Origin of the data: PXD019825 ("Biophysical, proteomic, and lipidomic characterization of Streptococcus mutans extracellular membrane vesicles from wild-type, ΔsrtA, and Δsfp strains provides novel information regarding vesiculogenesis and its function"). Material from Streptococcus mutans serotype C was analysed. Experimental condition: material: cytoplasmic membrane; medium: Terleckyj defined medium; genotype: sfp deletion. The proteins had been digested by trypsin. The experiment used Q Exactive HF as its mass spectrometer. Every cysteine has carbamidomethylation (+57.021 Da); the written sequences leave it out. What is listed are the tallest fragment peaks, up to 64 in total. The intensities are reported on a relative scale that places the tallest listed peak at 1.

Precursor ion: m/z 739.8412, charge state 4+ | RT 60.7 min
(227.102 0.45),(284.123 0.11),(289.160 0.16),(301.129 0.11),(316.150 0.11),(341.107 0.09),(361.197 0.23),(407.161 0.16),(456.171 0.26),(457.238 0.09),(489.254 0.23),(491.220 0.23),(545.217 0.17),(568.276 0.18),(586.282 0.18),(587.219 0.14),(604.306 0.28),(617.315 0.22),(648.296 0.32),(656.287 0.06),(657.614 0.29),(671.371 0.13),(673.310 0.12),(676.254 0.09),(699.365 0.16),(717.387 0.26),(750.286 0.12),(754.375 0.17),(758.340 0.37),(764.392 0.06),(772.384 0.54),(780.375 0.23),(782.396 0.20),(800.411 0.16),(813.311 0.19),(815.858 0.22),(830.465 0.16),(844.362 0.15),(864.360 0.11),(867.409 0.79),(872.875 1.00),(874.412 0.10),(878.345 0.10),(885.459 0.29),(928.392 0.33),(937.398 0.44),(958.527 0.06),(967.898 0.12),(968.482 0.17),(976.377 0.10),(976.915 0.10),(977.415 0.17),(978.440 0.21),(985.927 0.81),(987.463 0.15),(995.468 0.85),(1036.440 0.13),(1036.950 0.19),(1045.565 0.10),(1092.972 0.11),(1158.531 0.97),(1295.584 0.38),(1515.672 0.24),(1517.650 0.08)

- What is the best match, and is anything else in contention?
  SVENDKVLTPEGGDGYHYQSYQQWR (very high)

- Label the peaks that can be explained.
  361.197 is y2+; 489.254 is y3+; 617.315 is y4+; 780.375 is y5+; 867.409 is y6+; 995.468 is y7+; 1158.531 is y8+; 1295.584 is y9+; 648.296 is y9++; 1515.672 is y11+; 758.340 is y11++; 815.858 is y12++; 844.362 is y13++; 872.875 is y14++; 937.398 is y15++; 985.927 is y16++; 657.614 is y16+++; 1036.440 is y17++; 1092.972 is y18++; 316.150 is b3+; 545.217 is b5+; 673.310 is b6+; 772.384 is b7+; 885.459 is b8+; 978.440 is y7-NH3+; 864.360 is y14-NH3++; 928.392 is y15-H2O++; 976.915 is y16-H2O++; 977.415 is y16-NH3++; 656.287 is b6-NH3+; 754.375 is b7-H2O+; 1036.950 is b19-NH3++; 227.102 is int. PE; 284.123 is int. PEG; 301.129 is int. YH; 456.171 is int. PEGGD; 457.238 is int. NDKV

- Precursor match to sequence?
  Taking 739.8429 as the calculated m/z, the error equals -2.3 ppm.

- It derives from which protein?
  Levansucrase (ftf, P11701), residues 363 to 387.

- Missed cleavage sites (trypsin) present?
  1, C-terminal to K6.